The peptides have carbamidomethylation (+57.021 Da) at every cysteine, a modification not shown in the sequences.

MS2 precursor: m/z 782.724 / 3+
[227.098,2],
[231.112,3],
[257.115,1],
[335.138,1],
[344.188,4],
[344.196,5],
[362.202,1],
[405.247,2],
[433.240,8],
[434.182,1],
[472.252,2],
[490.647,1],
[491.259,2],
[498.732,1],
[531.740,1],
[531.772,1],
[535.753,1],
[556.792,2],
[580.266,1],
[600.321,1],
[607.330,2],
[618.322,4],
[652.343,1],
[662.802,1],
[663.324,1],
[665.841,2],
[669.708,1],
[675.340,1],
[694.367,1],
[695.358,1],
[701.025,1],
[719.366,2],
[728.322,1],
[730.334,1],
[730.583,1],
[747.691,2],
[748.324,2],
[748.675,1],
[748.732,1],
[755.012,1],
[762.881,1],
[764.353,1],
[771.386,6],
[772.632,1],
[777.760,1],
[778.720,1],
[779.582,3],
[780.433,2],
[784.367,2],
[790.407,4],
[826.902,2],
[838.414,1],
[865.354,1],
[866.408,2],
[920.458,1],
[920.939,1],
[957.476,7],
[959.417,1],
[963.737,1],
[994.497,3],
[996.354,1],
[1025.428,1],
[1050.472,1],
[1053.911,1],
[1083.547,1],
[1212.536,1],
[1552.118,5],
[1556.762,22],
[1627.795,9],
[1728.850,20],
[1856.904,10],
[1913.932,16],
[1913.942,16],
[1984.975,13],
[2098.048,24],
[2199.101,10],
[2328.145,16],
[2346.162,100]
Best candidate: FTLAGQTAPEMSPDDRLILDR
Probability correct: 98%
Mods: none
Chemical formula: C101H164N28O34S
Calculated mass: 2345.1685 Da
Cleavages seen: 10 of 20
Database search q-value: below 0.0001
Order taken from the database: P9-E10, S12-R21
Explained peaks: 231.112 b2-18, 344.196 b3-18, 362.202 b3, 405.247 a4, 433.240 b4, 472.252 b5-18, 600.321 y10(2+), 618.322 b6, 665.841 y11(2+), 719.366 b7, 790.407 b8, 920.458 y16-17(2+), 957.476 y17(2+), 1556.762 y13, 1627.795 y14, 1728.850 y15, 1856.904 y16, 1913.942 y17, 1984.975 y18, 2098.048 y19, 2199.101 y20, 2346.162 prec

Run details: The protease here was trypsin.